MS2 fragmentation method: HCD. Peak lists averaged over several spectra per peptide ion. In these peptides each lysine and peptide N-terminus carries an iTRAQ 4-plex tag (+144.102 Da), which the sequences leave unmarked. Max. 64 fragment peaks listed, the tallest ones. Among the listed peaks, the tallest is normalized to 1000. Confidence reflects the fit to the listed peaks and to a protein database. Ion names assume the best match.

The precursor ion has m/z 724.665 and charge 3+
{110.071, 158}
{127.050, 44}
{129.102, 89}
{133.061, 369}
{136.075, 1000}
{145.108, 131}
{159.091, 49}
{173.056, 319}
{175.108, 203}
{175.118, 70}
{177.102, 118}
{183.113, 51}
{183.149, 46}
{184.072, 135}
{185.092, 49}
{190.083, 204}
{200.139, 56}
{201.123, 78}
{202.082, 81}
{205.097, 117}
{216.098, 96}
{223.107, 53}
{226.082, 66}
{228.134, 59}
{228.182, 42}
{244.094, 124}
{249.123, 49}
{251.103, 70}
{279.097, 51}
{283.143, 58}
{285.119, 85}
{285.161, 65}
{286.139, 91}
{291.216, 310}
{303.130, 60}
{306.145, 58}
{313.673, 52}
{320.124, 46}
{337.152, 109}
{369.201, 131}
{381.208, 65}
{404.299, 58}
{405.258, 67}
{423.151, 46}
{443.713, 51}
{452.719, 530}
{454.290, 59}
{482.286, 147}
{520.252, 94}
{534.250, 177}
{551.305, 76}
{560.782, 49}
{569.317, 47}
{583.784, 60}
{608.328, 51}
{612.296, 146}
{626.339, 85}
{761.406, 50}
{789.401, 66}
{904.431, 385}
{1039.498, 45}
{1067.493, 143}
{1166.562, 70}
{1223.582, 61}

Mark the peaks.
133.061 y1+
190.083 y2+
337.152 y3+
369.201 b2+
482.286 b3+
569.317 b4+
285.161 b4++
626.339 b5+
313.673 b5++
789.401 b6+
904.431 b7+
452.719 b7++
1067.493 b8+
534.250 b8++
1166.562 b9+
583.784 b9++
1223.582 b10+
612.296 b10++
173.056 y2-NH3+
320.124 y3-NH3+
551.305 b4-H2O+
608.328 b5-H2O+
443.713 b7-H2O++
454.290 a3+
761.406 a6+
1039.498 a8+
177.102 internal-GF-CO
183.113 internal-LS-H2O
184.072 internal-NS-H2O
201.123 internal-LS
202.082 internal-NS
205.097 internal-GF
216.098 internal-TN
223.107 internal-SY-CO
249.123 internal-FT
251.103 internal-SY
279.097 internal-YD
285.119 internal-TNS-H2O
303.130 internal-TNS
306.145 internal-GFT
423.151 internal-SGYD
110.071 imm(H)
136.075 imm(Y)
145.108 cleaved tag

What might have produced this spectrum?
SHLSGYDYVGFTNSYFGN
P(correct): 0.99

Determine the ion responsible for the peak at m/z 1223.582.
The ion observed at m/z 1223.582 is b10+. It represents the first 10 residues (SHLSGYDYVG), charge 1+.

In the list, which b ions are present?
b2, b3, b4, b5, b6, b7, b8, b9 and b10.